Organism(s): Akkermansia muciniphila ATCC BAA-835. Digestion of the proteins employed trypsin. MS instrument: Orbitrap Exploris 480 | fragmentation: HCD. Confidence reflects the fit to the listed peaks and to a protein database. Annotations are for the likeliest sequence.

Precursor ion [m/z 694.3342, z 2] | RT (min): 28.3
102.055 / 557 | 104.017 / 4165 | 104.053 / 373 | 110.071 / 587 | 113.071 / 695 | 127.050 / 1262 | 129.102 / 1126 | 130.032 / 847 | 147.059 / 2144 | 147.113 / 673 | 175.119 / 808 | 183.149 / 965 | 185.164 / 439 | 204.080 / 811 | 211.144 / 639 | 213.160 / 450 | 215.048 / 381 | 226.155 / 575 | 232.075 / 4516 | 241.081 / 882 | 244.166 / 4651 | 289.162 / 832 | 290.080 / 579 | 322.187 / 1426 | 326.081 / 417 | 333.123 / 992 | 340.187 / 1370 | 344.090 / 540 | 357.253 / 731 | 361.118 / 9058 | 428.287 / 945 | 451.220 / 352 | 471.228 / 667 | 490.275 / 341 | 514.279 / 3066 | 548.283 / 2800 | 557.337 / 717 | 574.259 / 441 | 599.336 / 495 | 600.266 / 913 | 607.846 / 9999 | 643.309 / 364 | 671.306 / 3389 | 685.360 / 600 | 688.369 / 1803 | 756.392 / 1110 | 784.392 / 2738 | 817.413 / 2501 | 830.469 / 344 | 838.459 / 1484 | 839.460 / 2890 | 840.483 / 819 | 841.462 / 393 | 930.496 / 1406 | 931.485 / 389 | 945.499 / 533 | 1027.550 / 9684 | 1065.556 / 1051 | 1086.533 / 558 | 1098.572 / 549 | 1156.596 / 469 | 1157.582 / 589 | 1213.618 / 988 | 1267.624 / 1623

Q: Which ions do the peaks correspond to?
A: imm. E = 102.055; imm. M = 104.053; y1-H2O = 129.102; a1 = 147.059; y1 = 147.113; int. PL-CO = 183.149; a2 = 204.080; int. PL = 211.144; y2-H2O = 226.155; b2 = 232.075; y2 = 244.166; a3 = 333.123; int. EPL = 340.187; y3 = 357.253; b3 = 361.118; y4 = 428.287; int. PLEM = 471.228; y9(2+) = 514.279; int. PLEME = 600.266; int. PLEMEA = 671.306; y6 = 688.369; y7 = 817.413; y8 = 930.496; y9 = 1027.550; y10 = 1156.596; y11 = 1213.618

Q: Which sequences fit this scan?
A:
1. C[+71.0371]GEPLEMEALPK | fairly high

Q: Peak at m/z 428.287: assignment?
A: Identity of m/z 428.287: y4 - the last 4 residues (ALPK), charge 1+.

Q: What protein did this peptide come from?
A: Methylmalonyl-CoA mutase (Amuc_1984, B2UNS9), residues 523 to 534.

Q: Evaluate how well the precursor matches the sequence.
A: The m/z should be 694.3334 in theory, so the error is +1.1 ppm.

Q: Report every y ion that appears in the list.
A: y1, y2, y3, y4, y6, y7, y8, y9, y10 and y11.